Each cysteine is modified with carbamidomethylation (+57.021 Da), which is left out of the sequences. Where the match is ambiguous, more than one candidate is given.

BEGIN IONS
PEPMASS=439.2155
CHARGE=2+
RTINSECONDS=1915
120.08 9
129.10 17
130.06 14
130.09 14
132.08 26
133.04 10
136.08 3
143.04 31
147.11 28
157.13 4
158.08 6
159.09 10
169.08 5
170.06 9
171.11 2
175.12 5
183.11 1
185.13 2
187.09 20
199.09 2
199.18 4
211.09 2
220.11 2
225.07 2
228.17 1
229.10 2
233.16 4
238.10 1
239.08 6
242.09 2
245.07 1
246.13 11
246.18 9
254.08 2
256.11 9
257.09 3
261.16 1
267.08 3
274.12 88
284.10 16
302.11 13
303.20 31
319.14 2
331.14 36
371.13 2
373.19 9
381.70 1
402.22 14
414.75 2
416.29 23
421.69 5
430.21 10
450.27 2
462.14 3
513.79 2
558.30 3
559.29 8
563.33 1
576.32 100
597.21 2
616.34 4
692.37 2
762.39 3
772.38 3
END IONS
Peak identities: 147.11 y1, 246.18 y2, 303.20 y3, 416.29 y4, 576.32 y5, 762.39 y6, 381.70 y6 2+, 302.11 b2, 462.14 b3, 129.10 y1-H2O, 130.09 y1-NH3, 228.17 y2-H2O, 559.29 y5-NH3, 373.19 y6-NH3 2+, 284.10 b2-H2O, 274.12 a2, 430.21 precursor-H2O 2+, 171.11 internal LG, 331.14 internal CLG, 133.04 immonium C(cam), 159.09 immonium W
Candidate: DWCLGVK, probability 99%
Precursor error: +0.1 ppm
Explained intensity: 65%
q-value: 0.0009
Measured neutral mass: 876.416 Da

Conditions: Conditions of this sample: organism: Homo sapiens; material: ancient dental calculus; protein fraction: insoluble (GuHCl). Cleaved with trypsin.